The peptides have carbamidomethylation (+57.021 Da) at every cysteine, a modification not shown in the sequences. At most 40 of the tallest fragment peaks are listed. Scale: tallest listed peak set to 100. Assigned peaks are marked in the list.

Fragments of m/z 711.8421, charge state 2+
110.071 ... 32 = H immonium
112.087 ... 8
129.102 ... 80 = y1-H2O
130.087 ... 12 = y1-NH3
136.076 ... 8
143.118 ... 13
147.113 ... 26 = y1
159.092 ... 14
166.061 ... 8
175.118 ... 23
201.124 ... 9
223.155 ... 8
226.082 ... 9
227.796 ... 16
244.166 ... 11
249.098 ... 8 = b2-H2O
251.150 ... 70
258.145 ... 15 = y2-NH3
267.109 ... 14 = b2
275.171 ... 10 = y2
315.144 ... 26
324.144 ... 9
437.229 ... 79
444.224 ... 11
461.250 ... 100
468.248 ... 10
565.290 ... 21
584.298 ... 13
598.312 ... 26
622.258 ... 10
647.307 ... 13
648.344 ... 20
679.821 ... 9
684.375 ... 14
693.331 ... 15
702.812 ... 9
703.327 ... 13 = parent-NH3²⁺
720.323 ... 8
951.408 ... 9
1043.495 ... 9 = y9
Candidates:
#1 EHISHVENAMQK 90%
Modifications: none
Elemental formula: C59H95N19O20S
Calculated mass: 1421.6721 Da
Intensity explained: 27%
Bond coverage: 4 of 11
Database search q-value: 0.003
Protein match: Thioredoxin domain-containing protein 11 (Txndc11, Q8K2W3)
Protein's organism: Mus musculus

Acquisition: Organism: Mus musculus. Digestion of the proteins employed trypsin. Setup: Orbitrap Exploris 480, HCD.